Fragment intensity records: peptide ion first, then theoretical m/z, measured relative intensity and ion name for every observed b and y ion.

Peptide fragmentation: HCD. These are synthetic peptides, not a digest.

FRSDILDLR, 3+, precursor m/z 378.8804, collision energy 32
Mz 506.236 Int 100 "b4"
Mz 288.203 Int 64 "y2"
Mz 403.230 Int 40 "y3"
Mz 619.320 Int 27 "b5"
Mz 175.119 Int 14 "y1"
Mz 516.314 Int 14 "y4"
Mz 253.622 Int 6 "b4 2+"
Mz 304.177 Int 4 "b2"
Mz 391.209 Int 2 "b3"

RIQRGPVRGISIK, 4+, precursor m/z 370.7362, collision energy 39
Mz 398.251 Int 100 "b3"
Mz 340.877 Int 24 "b9 3+"
Mz 147.113 Int 21 "y1"
Mz 407.583 Int 20 "b11 3+"
Mz 321.870 Int 19 "b8 3+"
Mz 277.680 Int 14 "b4 2+"
Mz 306.190 Int 13 "b5 2+"
Mz 378.572 Int 13 "b10 3+"
Mz 270.192 Int 11 "b2"
Mz 567.354 Int 11 "b10 2+"
Mz 404.251 Int 8 "b7 2+"
Mz 510.812 Int 5 "b9 2+"
Mz 347.229 Int 3 "y3"
Mz 260.197 Int 2 "y2"
Mz 354.717 Int 2 "b6 2+"
Mz 610.870 Int 2 "b11 2+"
Mz 611.374 Int 2 "b5"
Mz 445.277 Int 1 "b12 3+"
Mz 482.302 Int 1 "b8 2+"
Mz 541.843 Int 1 "y10 2+"

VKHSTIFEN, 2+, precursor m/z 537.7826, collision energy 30
Mz 133.061 Int 100 "y1"
Mz 471.756 Int 45 "b8 2+"
Mz 666.393 Int 37 "b6"
Mz 942.504 Int 32 "b8"
Mz 262.103 Int 27 "y2"
Mz 813.462 Int 27 "b7"
Mz 409.172 Int 22 "y3"
Mz 407.235 Int 21 "b7 2+"
Mz 228.171 Int 13 "b2"
Mz 847.394 Int 12 "y7"
Mz 553.309 Int 11 "b5"
Mz 452.262 Int 8 "b4"
Mz 488.248 Int 8 "y8 2+"
Mz 365.230 Int 7 "b3"
Mz 975.489 Int 5 "y8"

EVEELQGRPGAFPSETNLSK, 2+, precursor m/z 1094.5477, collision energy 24
Mz 941.469 Int 100 "b8"
Mz 1313.648 Int 91 "b12"
Mz 1247.627 Int 84 "y12"
Mz 875.447 Int 83 "y8"
Mz 977.979 Int 78 "b18 2+"
Mz 915.971 Int 58 "y17 2+"
Mz 851.450 Int 54 "y16 2+"
Mz 1021.495 Int 45 "b19 2+"
Mz 562.320 Int 41 "y5"
Mz 234.145 Int 40 "y2"
Mz 1460.749 Int 40 "y14"
Mz 980.492 Int 34 "y18 2+"
Mz 1030.026 Int 28 "y19 2+"
Mz 1166.580 Int 28 "b11"
Mz 1626.776 Int 28 "b15"
Mz 1954.950 Int 26 "b18"
Mz 1022.515 Int 24 "y9"
Mz 600.288 Int 20 "b5"
Mz 347.229 Int 19 "y3"
Mz 461.272 Int 18 "y4"
Mz 794.908 Int 18 "y15 2+"
Mz 487.203 Int 16 "b4"
Mz 728.346 Int 15 "b6"
Mz 691.362 Int 13 "y6"
Mz 864.415 Int 13 "b16 2+"
Mz 921.437 Int 12 "b17 2+"
Mz 1588.808 Int 12 "y15"
Mz 1727.823 Int 12 "b16"
Mz 147.113 Int 10 "y1"
Mz 1403.728 Int 9 "y13"
Mz 1841.866 Int 9 "b17"
Mz 1150.574 Int 7 "y11"
Mz 358.161 Int 6 "b3"
Mz 1701.892 Int 6 "y16"

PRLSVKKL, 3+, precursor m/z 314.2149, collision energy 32
Mz 254.161 Int 100 "b2"
Mz 454.277 Int 57 "b4"
Mz 260.197 Int 36 "y2"
Mz 681.441 Int 24 "b6"
Mz 132.102 Int 21 "y1"
Mz 553.346 Int 17 "b5"
Mz 388.292 Int 15 "y3"
Mz 367.245 Int 12 "b3"
Mz 227.642 Int 10 "b4 2+"
Mz 184.126 Int 8 "b3 2+"
Mz 127.584 Int 5 "b2 2+"

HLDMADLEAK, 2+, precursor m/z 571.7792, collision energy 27
Mz 892.408 Int 100 "y8"
Mz 251.150 Int 89 "b2"
Mz 218.150 Int 55 "y2"
Mz 1005.492 Int 45 "y9"
Mz 925.408 Int 39 "b8"
Mz 683.282 Int 37 "b6"
Mz 460.277 Int 29 "y4"
Mz 147.113 Int 26 "y1"
Mz 777.381 Int 16 "y7"
Mz 796.366 Int 16 "b7"
Mz 996.445 Int 16 "b9"
Mz 366.177 Int 13 "b3"
Mz 347.193 Int 8 "y3"
Mz 568.255 Int 8 "b5"
Mz 646.341 Int 8 "y6"
Mz 497.218 Int 5 "b4"
Mz 575.304 Int 5 "y5"
Mz 398.687 Int 3 "b7 2+"

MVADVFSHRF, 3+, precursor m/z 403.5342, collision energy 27
Mz 693.347 Int 100 "y5"
Mz 546.278 Int 92 "y4"
Mz 489.743 Int 91 "y8 2+"
Mz 166.086 Int 59 "y1"
Mz 539.277 Int 38 "y9 2+"
Mz 792.415 Int 30 "y6"
Mz 396.711 Int 29 "y6 2+"
Mz 454.225 Int 24 "y7 2+"
Mz 907.442 Int 24 "y7"
Mz 459.246 Int 22 "y3"
Mz 231.116 Int 15 "b2"
Mz 347.177 Int 15 "y5 2+"
Mz 322.187 Int 10 "y2"
Mz 978.479 Int 10 "y8"
Mz 273.643 Int 7 "y4 2+"
Mz 230.127 Int 5 "y3 2+"
Mz 417.180 Int 5 "b4"
Mz 516.249 Int 3 "b5"
Mz 302.153 Int 2 "b3"

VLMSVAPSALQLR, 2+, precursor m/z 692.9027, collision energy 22
Mz 784.468 Int 100 "y7"
Mz 855.505 Int 80 "y8"
Mz 601.338 Int 24 "b6"
Mz 213.160 Int 19 "b2"
Mz 586.826 Int 19 "y11 2+"
Mz 1041.605 Int 19 "y10"
Mz 530.301 Int 17 "b5"
Mz 954.573 Int 13 "y9"
Mz 1172.646 Int 11 "y11"
Mz 431.232 Int 9 "b4"
Mz 344.200 Int 7 "b3"
Mz 392.737 Int 2 "y7 2+"
Mz 416.262 Int 2 "y3"
Mz 529.346 Int 2 "y4"
Mz 643.368 Int 2 "y12 2+"
Mz 687.415 Int 2 "y6"
Mz 288.203 Int 1 "y2"
Mz 428.256 Int 1 "y8 2+"
Mz 521.306 Int 1 "y10 2+"
Mz 600.383 Int 1 "y5"